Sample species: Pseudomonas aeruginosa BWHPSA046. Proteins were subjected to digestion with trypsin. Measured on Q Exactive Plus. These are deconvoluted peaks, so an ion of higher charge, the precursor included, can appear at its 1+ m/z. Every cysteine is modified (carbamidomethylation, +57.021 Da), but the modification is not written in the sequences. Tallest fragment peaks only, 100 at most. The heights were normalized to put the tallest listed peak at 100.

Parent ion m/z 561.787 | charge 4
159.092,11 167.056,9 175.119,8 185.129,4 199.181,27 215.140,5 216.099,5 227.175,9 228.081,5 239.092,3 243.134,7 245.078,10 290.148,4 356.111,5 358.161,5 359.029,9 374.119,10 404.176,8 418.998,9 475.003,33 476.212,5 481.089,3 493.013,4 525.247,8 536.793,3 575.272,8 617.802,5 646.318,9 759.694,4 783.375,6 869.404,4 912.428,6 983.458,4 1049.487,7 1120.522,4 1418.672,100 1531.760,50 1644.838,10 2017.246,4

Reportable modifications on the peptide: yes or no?
The answer is no.

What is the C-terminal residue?
Arginine, symbol R.

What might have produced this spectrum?
LLEDELLGQLAHEHAVGEDR [0.99]

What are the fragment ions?
175.119,y(1)+
185.129,int. LA
199.181,a(2)+
215.140,int. LE-CO
227.175,b(2)+
243.134,int. LE
245.078,int. ED
290.148,y(2)+
356.111,int. EDE-H2O
358.161,int. LED
374.119,int. EDE
476.212,y(4)+
525.247,y(9)++
575.272,y(5)+
646.318,y(6)+
783.375,y(7)+
912.428,y(8)+
1049.487,y(9)+
1120.522,y(10)+
1418.672,y(13)+
1531.760,y(14)+
1644.838,y(15)+

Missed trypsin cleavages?
The peptide contains none.

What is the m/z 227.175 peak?
The ion at m/z 227.175 is b(2)+, corresponding to the first 2 residues (LL), charge 1+.

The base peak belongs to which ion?
The signal at m/z 1418.672 corresponds to y(13)+, namely the last 13 residues (GQLAHEHAVGEDR), charge 1+.